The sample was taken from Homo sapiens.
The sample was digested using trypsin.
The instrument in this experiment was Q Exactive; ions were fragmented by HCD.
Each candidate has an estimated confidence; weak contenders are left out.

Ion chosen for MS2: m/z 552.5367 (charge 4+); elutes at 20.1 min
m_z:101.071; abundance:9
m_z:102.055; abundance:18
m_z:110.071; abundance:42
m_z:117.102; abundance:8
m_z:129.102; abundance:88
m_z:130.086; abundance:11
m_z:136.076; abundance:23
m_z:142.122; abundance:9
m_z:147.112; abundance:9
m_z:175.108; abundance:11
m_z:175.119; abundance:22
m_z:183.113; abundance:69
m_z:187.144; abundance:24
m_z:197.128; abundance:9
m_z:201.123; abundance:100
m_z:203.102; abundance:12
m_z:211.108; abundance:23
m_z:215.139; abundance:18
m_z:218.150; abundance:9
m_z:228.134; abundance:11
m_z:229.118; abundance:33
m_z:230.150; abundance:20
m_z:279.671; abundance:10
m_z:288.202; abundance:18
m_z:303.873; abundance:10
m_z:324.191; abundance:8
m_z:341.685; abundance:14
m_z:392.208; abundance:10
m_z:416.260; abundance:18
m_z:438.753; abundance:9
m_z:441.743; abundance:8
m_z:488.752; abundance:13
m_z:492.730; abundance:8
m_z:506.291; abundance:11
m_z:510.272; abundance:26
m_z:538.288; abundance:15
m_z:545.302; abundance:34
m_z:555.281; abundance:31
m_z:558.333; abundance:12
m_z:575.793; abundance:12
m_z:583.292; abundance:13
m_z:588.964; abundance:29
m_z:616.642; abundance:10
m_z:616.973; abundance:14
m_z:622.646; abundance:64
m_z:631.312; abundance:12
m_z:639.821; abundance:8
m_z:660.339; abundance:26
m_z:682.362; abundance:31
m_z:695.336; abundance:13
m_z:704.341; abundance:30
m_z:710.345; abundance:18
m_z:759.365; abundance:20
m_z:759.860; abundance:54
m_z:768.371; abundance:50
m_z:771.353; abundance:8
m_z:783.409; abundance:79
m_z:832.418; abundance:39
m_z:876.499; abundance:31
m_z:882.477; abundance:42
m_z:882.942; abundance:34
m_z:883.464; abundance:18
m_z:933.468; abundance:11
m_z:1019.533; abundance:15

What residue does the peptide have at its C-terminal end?
The residue is arginine (R).

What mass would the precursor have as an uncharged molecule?
The value is 2206.118 Da, the product of (m/z − 1.00728) and 4.

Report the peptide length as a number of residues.
Residues: 18.

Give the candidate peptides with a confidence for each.
#1 EVITTKQEQMHVTHEQIR: 99%

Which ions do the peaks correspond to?
101.071  immonium Q
102.055  a1
110.071  immonium H
175.108  internal-TT-CO
175.119  y1
187.144  internal-IT-CO
197.128  internal-IT-H2O
201.123  a2
203.102  internal-TT
211.108  b2-H2O
215.139  internal-IT
229.118  b2
230.150  internal-TK
288.202  y2
324.191  b3-H2O
341.685  y5++
392.208  y6++
416.260  y3
441.743  y7++
510.272  y8++
545.302  y4
555.281  y13+++
575.793  y9++
588.964  y14+++
622.646  y15+++
631.312  y10-NH3++
639.821  y10++
660.339  y16+++
682.362  y5
695.336  y11-H2O++
704.341  y11++
759.365  y12-H2O++
759.860  y12-NH3++
768.371  y12++
783.409  y6
832.418  y13++
882.477  y7
882.942  y14++
933.468  y15++
1019.533  y8

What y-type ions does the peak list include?
y1, y2, y3, y4, y5, y6, y7, y8, y9, y10, y11, y12, y13, y14, y15 and y16.

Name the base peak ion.
The peak at m/z 201.123 comes from a2, that is, the first 2 residues (EV), charge 1+, minus CO.